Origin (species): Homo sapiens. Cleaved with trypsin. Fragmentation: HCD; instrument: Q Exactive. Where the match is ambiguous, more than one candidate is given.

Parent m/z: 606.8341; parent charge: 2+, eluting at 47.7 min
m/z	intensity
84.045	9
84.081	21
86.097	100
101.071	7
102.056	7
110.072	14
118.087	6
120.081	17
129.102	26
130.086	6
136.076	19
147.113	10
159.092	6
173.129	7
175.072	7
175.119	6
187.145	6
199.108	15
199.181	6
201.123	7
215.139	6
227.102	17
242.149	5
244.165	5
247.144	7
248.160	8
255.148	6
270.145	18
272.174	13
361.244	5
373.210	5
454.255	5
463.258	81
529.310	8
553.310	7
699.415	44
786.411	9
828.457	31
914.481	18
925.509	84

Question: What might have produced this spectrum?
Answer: SSLPEGIRPGTV
Certainty: 99%
Other possibilities: none in contention

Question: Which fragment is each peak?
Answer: E-H2O immonium (84.05), L/I immonium (86.10), E immonium (102.06), y1 (118.09), b2 (175.07), int PE-CO (199.11), y2-H2O (201.12), int PE (227.10), b3-H2O (270.15), y4 (373.21), y9-H2O²⁺ (454.26), y9²⁺ (463.26), y5 (529.31), int PEGIR (553.31), y7 (699.42), y8 (828.46), y9 (925.51)

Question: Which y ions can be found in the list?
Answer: y1, y4, y5, y7, y8 and y9.

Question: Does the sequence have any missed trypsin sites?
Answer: Missed sites: 0.